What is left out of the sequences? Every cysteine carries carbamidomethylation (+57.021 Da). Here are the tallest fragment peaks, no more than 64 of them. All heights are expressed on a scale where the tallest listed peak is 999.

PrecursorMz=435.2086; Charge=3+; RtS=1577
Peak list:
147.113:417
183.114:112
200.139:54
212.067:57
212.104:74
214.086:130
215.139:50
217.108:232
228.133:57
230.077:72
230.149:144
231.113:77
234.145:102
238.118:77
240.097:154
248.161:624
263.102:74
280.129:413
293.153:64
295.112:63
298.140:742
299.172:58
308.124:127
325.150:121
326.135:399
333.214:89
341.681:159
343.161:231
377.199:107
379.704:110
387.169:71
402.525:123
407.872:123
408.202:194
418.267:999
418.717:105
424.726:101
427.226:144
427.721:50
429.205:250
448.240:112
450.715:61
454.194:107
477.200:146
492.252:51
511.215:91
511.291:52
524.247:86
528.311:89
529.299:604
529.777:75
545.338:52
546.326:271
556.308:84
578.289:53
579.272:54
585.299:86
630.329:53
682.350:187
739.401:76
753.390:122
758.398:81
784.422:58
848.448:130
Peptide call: QQFM(ox)APHDVSK
Conf.: confident
Modifications: oxidation on M4
Monoisotopic mass: 1302.6027 Da
Error: +1.0 ppm
Matched intensity: 24%
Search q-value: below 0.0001
From protein: Secretagogin (SCGN, A5PJN0)
Position in protein: 64-74
Organism: Bos taurus
Observed mass: 1302.604 Da
Peaks accounted for:
147.113: y1
234.145: y2
240.097: b2-NH3
293.153: y5^2+
333.214: y3
341.681: y6^2+
377.199: y7^2+
387.169: b3-NH3
418.717: y8-CH4SO^2+
429.205: parent-H2O^3+
448.240: y4
450.715: y8^2+
477.200: b8-H2O^2+
492.252: y9-CH4SO^2+
524.247: y9^2+
579.272: y10-H2O^2+
585.299: y5
682.350: y6
753.390: y7

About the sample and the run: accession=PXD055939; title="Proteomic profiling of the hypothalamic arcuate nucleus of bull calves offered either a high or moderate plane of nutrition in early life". Sample: Bos taurus. Conditions of this sample: material: hypothalamic arcuate nucleus. Protein cleavage by trypsin. Setup: Q Exactive HF, HCD.